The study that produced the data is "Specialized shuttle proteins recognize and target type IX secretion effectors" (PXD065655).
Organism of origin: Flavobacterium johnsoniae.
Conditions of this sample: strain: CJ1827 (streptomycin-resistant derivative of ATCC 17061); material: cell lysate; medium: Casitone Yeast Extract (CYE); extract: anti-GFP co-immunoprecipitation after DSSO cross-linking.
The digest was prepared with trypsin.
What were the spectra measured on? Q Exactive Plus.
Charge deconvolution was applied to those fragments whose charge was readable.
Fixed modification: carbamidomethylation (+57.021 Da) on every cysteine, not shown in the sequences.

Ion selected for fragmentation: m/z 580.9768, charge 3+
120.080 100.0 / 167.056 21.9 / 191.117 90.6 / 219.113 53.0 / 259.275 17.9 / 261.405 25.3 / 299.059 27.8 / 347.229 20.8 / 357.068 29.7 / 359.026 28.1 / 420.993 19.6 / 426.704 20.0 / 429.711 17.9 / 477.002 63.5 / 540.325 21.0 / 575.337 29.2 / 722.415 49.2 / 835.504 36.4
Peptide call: AFVSNTTANLFDISLK, probable, 90%
Modifications: none | Elemental formula: C79H125N19O25 | Mass error: -0.5 ppm | Cleavages seen: 5 of 15 | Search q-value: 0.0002 | Stretches of unproven order: A1-F2, V3-N9, D12-I13, S14-K16
Peak assignments: 120.080 = Imm-F | 191.117 = a2 | 219.113 = b2 | 347.229 = y3 | 575.337 = y5 | 722.415 = y6 | 835.504 = y7